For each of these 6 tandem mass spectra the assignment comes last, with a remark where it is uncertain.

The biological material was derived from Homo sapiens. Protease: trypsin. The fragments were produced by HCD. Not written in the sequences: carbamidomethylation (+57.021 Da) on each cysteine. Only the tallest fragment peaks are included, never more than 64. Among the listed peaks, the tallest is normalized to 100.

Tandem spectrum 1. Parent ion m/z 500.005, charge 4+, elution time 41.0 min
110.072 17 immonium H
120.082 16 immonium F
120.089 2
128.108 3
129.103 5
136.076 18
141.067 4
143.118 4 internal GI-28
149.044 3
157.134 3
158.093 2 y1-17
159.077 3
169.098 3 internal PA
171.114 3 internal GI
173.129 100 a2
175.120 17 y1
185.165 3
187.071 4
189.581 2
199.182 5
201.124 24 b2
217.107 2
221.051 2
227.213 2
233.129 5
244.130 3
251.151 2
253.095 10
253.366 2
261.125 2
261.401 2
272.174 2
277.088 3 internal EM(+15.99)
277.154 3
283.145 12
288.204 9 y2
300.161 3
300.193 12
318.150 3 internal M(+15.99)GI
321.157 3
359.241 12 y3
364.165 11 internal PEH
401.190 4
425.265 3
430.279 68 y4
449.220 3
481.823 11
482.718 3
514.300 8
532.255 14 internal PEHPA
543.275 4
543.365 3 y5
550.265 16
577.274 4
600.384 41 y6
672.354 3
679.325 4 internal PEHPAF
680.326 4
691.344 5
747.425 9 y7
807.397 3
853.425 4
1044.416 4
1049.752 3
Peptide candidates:
  SLPEHPAFQNEM(+15.99)GIAALR (prob. 90%)

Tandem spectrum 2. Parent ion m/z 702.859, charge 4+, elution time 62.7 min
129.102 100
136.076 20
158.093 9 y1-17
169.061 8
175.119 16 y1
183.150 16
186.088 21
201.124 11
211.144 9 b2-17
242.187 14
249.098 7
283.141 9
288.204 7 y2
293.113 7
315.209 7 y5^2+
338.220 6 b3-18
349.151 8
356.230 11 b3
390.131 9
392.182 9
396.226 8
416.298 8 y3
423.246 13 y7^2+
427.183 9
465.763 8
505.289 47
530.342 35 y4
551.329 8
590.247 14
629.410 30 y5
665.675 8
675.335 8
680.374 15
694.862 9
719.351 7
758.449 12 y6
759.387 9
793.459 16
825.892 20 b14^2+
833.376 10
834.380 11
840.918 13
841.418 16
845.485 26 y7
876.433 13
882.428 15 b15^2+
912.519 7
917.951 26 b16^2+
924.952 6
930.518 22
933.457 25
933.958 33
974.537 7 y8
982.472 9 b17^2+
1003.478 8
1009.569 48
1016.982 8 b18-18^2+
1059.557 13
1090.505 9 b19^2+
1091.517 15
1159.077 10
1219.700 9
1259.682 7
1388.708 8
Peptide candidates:
  KVQHELDEAEERADIAESQ(+0.98)VNKLR (prob. 90%)

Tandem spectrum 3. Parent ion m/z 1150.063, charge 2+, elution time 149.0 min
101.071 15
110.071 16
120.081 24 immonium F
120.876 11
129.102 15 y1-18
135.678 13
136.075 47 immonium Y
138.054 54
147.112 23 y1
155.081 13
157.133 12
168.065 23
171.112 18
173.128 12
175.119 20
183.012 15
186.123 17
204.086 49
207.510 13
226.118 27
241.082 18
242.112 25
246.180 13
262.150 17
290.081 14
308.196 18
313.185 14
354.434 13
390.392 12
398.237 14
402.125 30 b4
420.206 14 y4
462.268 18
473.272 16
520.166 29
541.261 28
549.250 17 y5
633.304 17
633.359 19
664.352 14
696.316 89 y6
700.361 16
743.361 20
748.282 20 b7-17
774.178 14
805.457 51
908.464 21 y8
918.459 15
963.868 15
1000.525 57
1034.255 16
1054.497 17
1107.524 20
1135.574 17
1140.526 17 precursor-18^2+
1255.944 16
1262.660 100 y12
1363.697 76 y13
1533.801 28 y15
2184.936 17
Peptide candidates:
  DGNDYSLGLTPTGVLVFEGDTK via the M+1 peak (prob. 90%)

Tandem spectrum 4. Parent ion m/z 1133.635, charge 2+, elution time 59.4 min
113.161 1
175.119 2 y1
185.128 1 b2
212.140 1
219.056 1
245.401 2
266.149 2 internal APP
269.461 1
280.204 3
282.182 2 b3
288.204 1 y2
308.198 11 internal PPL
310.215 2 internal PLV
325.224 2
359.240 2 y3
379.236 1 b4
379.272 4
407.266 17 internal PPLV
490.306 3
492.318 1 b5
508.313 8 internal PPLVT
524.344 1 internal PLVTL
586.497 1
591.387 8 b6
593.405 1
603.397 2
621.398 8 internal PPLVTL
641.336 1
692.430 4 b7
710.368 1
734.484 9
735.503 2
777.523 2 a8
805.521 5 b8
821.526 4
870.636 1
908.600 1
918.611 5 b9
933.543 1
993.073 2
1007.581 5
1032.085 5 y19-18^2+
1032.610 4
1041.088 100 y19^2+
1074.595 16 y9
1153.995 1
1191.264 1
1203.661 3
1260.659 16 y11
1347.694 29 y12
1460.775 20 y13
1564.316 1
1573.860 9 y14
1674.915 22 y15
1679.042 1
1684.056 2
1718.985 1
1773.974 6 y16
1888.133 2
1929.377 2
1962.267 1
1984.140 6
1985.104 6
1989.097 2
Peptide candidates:
  LAPPLVTLLSGEPEVQYVALR via the M+1 peak (prob. 90%)

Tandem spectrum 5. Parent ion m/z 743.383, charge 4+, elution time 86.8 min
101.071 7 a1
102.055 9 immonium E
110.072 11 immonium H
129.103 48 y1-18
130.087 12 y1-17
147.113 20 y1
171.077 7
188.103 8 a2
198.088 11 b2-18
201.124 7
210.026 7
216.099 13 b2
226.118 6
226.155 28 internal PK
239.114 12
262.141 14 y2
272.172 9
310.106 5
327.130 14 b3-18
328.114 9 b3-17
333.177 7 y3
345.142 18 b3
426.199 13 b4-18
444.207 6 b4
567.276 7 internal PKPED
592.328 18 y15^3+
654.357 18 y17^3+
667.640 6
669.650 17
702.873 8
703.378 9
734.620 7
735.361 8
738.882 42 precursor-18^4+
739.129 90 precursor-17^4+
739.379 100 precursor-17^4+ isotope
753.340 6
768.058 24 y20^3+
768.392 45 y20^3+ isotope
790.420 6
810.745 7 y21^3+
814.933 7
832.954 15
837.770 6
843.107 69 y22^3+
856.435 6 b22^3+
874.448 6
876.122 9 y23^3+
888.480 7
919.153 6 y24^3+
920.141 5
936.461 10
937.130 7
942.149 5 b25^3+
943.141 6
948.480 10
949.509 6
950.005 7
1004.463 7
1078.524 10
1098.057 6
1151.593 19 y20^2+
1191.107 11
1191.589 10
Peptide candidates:
  QSEVPKPEDGEPPRRHEQFIPIAADK (prob. 90%)

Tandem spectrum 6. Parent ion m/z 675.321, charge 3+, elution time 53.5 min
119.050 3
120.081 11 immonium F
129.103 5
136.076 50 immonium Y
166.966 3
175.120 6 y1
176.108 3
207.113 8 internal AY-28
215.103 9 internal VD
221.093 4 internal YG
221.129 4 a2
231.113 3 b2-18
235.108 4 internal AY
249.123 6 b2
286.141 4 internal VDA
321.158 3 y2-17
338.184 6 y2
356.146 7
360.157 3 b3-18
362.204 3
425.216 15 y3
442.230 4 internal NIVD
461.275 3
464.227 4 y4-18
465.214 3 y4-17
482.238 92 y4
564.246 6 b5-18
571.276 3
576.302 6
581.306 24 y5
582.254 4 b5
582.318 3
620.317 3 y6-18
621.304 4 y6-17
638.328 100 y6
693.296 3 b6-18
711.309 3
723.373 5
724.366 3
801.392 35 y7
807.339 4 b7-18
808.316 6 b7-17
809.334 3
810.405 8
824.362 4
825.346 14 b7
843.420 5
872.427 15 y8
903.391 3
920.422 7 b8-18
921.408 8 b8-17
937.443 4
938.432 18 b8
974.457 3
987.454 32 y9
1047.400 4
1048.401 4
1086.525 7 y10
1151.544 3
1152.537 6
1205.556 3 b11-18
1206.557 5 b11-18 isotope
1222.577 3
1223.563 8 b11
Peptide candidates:
  FTEGFQ(+0.98)NIVDAYGVGSYR (prob. 75%)
  FTEGFQN(+0.98)IVDAYGVGSYR (prob. 25%)
Same sequence; the site is what is uncertain.